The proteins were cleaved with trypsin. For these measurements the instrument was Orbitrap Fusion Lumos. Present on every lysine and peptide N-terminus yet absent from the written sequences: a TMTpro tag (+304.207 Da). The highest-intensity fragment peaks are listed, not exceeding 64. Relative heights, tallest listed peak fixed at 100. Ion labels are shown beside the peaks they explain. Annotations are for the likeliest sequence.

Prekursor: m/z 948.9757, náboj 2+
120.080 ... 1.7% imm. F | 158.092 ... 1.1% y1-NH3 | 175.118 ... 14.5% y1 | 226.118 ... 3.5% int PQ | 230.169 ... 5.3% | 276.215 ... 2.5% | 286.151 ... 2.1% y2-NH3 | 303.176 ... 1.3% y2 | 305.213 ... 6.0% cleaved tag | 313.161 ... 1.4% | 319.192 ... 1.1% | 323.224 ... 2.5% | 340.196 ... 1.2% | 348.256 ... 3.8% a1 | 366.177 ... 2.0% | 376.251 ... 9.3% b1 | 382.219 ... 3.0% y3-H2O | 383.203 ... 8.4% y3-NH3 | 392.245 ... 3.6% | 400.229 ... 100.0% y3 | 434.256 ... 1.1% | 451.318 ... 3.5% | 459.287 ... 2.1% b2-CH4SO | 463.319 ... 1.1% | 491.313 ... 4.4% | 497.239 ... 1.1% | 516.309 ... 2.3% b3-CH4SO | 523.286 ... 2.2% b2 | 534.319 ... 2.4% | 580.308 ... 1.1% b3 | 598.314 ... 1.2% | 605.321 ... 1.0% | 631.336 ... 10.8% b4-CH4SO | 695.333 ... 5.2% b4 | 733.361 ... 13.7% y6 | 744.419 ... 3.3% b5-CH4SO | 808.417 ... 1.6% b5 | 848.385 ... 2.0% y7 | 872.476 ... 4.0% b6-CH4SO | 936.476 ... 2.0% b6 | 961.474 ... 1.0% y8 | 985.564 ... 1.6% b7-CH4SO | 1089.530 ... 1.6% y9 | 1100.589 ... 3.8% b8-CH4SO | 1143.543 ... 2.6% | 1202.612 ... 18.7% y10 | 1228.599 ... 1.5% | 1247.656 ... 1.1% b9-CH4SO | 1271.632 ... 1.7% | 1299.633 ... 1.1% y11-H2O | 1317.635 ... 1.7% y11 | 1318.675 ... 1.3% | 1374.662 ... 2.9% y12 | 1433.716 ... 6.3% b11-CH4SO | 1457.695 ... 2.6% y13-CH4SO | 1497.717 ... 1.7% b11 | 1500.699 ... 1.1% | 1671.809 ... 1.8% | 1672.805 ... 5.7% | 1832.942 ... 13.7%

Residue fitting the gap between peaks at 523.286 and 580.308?
The step is 57.022; glycine (G) has residue mass 57.021 and matches it.

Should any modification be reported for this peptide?
Yes, specifically oxidation on M2 and deamidation on N4.

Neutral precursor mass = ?
From (m/z − 1.00728) × 2 we get 1895.937 Da.

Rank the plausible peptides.
AM[+15.9949]GN[+0.9840]LQIDFADPQR
Probability correct: 99%

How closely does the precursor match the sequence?
Theory gives m/z 948.9759; the error is then -0.2 ppm.

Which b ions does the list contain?
b1, b2, b3, b4, b5, b6 and b11.

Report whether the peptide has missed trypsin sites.
None were missed.